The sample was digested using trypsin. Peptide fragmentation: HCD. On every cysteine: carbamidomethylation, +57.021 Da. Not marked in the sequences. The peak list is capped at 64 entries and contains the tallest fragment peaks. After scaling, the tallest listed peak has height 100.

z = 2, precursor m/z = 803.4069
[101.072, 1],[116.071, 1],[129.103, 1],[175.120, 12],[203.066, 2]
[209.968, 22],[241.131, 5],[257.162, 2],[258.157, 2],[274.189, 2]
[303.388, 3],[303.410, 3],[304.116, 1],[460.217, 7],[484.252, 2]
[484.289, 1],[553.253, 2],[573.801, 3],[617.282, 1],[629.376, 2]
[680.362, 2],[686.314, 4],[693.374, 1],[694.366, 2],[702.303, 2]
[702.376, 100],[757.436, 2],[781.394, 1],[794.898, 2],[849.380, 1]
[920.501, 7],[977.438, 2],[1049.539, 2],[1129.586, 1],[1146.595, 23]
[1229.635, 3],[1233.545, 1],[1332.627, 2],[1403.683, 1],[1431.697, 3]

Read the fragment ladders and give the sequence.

The 2+ precursor at m/z 803.4069 corresponds to a neutral mass of 1604.799 Da.

y series | from C-terminus | start H2O + H+ (19.018):
y1 175.120: +156.102 = R
y2 274.189: +99.069 = V
y(n) 629.376: +355.187 = a gap, left open
y(n) 757.436: +128.060 = Q
y(n) 920.501: +163.065 = Y
y(n) 1049.539: +129.038 = E
y(n) 1146.595: +97.056 = P
Step from the final y ion to the whole peptide (MH+): 459.21 = a gap, left open

b-ion ladder, read starting at the N-terminus, from a single proton (1.007):
b2 203.066: +202.059 = possibly A + M, or D + S
b3 304.116: +101.050 = T
b4 460.217: +156.101 = R
b6 686.314: +226.097 = possibly E + P
b7 849.380: +163.066 = Y
b8 977.438: +128.058 = Q
b10 1233.545: +256.107 = possibly Q + Q
b11 1332.627: +99.082 = V
b12 1431.697: +99.070 = V
Gap between the last b ion and the whole peptide (MH+, less water): 156.10 = R

Result: (202.059 Da)TRPEYQ(256.107 Da)VVR, incomplete where a mass is shown.

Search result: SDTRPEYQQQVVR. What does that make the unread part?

- SD: calculated 202.059, observed 202.059
- QQ: calculated 256.117, observed 256.107
The peptide's calculated mass is 1604.791 Da.

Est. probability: 99%
Fragment ions:
y11++	702.38
y9	1146.60
y1	175.12
b4	460.22
y7	920.50
b6	686.31
b12	1431.70
y9++	573.80
int(TR)	258.16
y2-NH3	257.16
precursor-NH3++	794.90
b2	203.07
y6	757.44
b8	977.44
y8	1049.54
y5	629.38
int(TRPE)	484.25
b11	1332.63
y2	274.19
b9++	553.25
imm(Q)	101.07
b7	849.38
b3	304.12
y4-NH3	484.29
b10	1233.55
b10++	617.28
y11-H2O++	693.37